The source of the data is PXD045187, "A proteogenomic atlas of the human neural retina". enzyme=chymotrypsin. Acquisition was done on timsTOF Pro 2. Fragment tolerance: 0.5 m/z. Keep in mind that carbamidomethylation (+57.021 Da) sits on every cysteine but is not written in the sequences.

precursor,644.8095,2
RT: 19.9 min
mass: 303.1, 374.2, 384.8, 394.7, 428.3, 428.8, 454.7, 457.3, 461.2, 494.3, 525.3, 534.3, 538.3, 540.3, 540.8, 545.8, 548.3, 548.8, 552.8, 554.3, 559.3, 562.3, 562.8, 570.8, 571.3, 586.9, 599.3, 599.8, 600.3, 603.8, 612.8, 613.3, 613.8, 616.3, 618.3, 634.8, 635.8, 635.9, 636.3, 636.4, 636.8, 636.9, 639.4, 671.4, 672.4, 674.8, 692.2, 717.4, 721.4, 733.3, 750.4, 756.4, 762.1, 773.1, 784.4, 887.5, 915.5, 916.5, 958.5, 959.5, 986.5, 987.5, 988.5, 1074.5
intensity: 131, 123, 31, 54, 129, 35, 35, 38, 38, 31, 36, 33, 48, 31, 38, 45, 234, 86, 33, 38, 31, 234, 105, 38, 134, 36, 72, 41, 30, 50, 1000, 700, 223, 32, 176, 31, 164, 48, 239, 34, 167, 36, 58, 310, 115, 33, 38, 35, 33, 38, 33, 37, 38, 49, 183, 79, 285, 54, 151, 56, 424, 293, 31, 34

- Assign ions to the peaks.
  y2 (303.1), y3 (374.2), b4 (457.3), b5-H2O (538.3), b10++ (562.3), y5 (618.3), precursor-H2O++ (635.8), b6 (671.4), b6 M+1 (672.4), y6 (733.3), a7 (756.4), b7 (784.4), a8 (887.5), b8 (915.5), b8 M+1 (916.5), a9 (958.5), b9 (986.5), b9 M+1 (987.5)

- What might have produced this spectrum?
  1. SNRVVDLMAHM(ox) - 99%